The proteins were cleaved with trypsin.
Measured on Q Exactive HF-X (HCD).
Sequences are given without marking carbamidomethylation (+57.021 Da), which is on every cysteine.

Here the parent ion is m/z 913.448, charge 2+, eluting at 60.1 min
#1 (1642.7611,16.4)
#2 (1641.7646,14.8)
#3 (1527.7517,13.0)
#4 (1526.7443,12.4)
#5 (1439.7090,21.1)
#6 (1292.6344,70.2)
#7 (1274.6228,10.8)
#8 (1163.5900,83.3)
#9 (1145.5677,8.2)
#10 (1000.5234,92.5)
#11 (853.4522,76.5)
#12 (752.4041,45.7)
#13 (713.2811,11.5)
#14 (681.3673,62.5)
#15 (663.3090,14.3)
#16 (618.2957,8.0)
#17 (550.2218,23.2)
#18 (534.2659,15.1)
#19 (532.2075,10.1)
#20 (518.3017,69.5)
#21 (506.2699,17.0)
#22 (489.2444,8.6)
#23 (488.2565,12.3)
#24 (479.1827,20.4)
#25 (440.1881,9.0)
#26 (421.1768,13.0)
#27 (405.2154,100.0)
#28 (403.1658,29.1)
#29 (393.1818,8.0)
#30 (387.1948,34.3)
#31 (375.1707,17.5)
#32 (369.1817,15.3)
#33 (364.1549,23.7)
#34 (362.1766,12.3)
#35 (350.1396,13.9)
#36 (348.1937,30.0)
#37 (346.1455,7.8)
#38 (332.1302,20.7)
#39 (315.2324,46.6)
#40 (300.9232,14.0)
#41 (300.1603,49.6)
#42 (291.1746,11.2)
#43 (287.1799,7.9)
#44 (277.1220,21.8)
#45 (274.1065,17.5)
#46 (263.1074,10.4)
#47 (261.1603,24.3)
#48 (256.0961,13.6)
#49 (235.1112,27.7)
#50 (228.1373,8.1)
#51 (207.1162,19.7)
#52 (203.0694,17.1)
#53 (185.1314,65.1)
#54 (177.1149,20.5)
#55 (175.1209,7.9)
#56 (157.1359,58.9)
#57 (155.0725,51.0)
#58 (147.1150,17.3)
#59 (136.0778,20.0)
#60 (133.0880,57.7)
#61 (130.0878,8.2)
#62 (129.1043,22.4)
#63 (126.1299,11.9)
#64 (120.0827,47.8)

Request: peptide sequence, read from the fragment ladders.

The neutral mass calculated from the precursor m/z 913.448 and charge 2+ is 1824.881 Da.

The y ions, taken from the C-terminus, build up from water plus a proton (19.018):
y1 147.1150: +128.0972 = K
y2 261.1603: +114.0453 = N
y3 348.1937: +87.0334 = S
y4 405.2154: +57.0217 = G
y5 518.3017: +113.0863 = L/I
y6 681.3673: +163.0656 = Y
y7 752.4041: +71.0368 = A
y8 853.4522: +101.0481 = T
y9 1000.5234: +147.0712 = F
y10 1163.5900: +163.0666 = Y
y11 1292.6344: +129.0444 = E
y12 1439.7090: +147.0746 = F
y13 1526.7443: +87.0353 = S
y14 1641.7646: +115.0203 = D
Remaining mass between the last y ion and MH+: 184.12 = a gap (could be A + L/I, in either order)

Stepping through the b ions from the N-terminus, beginning from a proton (1.007):
b2 185.1314: +184.1241 = a gap (could be A + L/I, in either order)
b3 300.1603: +115.0289 = D
b4 387.1948: +87.0345 = S
b5 534.2659: +147.0711 = F
b6 663.3090: +129.0431 = E

Partial sequence: [184.1241]DSFEYFTAYLGSNK. L = Leu or Ile.

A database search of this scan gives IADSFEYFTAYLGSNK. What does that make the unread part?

184.1241: IA, 184.121 by calculation
Whole peptide: calculated 1824.857 Da, measured 1824.881.

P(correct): 0.99
Ion assignments: 120.08: imm F; 129.10: y(1)-H2O; 130.09: y(1)-NH3; 136.08: imm Y; 147.12: y(1); 157.14: a(2); 185.13: b(2); 203.07: internal-DS; 207.12: internal-SF-CO; 235.11: internal-SF; 256.10: internal-ADS-H2O; 261.16: y(2); 274.11: internal-ADS; 277.12: internal-FE; 300.16: b(3); 332.13: internal-DSF-H2O; 346.15: internal-SFE-H2O; 348.19: y(3); 350.14: internal-DSF; 364.15: internal-SFE; 369.18: b(4)-H2O; 387.19: b(4); 405.22: y(4); 421.18: internal-ADSF; 440.19: internal-FEY; 479.18: internal-DSFE; 506.27: a(5); 518.30: y(5); 534.27: b(5); 663.31: b(6); 681.37: y(6); 752.40: y(7); 853.45: y(8); 1000.52: y(9); 1163.59: y(10); 1274.62: y(11)-H2O; 1292.63: y(11); 1439.71: y(12); 1526.74: y(13); 1527.75: y(13) M+1; 1641.76: y(14); 1642.76: y(14) M+1